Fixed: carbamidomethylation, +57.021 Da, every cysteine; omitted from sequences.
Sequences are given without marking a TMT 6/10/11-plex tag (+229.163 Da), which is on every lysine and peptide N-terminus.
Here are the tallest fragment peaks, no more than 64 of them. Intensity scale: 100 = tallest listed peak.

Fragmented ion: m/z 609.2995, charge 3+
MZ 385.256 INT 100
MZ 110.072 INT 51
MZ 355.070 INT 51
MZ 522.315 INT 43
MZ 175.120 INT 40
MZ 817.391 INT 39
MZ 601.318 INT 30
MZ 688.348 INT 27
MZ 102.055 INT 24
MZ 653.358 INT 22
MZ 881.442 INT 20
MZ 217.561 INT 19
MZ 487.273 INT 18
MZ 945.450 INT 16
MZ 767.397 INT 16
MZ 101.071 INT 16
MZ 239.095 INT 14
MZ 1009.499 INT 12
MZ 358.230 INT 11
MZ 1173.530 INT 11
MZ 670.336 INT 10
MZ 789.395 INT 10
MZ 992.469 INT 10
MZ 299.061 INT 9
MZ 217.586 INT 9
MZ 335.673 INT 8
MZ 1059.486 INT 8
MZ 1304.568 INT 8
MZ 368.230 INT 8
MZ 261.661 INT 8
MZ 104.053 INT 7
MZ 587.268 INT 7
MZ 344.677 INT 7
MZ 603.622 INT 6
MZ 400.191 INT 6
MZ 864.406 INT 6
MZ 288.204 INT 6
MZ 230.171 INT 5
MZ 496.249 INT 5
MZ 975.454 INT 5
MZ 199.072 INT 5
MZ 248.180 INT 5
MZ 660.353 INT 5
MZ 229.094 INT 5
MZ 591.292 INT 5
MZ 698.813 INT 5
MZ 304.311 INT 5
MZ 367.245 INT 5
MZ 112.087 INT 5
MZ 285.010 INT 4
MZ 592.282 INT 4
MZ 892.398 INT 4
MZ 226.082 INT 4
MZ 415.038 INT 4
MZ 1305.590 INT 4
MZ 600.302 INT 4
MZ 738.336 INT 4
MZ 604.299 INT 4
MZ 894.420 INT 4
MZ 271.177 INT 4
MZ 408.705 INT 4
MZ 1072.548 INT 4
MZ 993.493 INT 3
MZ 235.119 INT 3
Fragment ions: 175.120 (y1); 288.204 (y2); 385.256 (y3); 522.315 (y4); 261.661 (y4^2+); 653.358 (y5); 767.397 (y6); 881.442 (y7); 1009.499 (y8); 358.230 (b1); 487.273 (b2); 601.318 (b3); 688.348 (b4); 817.391 (b5); 945.450 (b6); 1059.486 (b7); 1173.530 (b8); 1304.568 (b9); 271.177 (y2-17); 367.245 (y3-18); 368.230 (y3-17); 992.469 (y8-17); 670.336 (b4-18); 660.353 (a4); 789.395 (a5); 603.622 (parent-17^3+); 229.094 (internal-NN); 235.119 (internal-HP); 101.071 (Imm-Q); 102.055 (Imm-E); 104.053 (Imm-M); 110.072 (Imm-H); 112.087 (Imm-R-17); 230.171 (whole tag)
Candidate: QENSEQNNMHPIR
Posterior probability: 99%
Modified residues: only the fixed ones
Chemical formula: C71[13C]4H121N24[15N]O26S
Theoretical neutral mass: 1824.8740 Da
Matched intensity: 73%
Cleavages seen: 12 of 12
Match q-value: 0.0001
Observed mass: 1824.877 Da
Order not fixed by the main ion series: none

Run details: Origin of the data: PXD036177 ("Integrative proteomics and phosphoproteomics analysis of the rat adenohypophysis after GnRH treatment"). The biological material was derived from Rattus norvegicus. Sample details: material: adenohypophysis; multiplexed conditions: negative control and GnRH (gonadorelin) treated. Proteolysis: trypsin. Note that the data were acquired on Q Exactive HF with HCD fragmentation.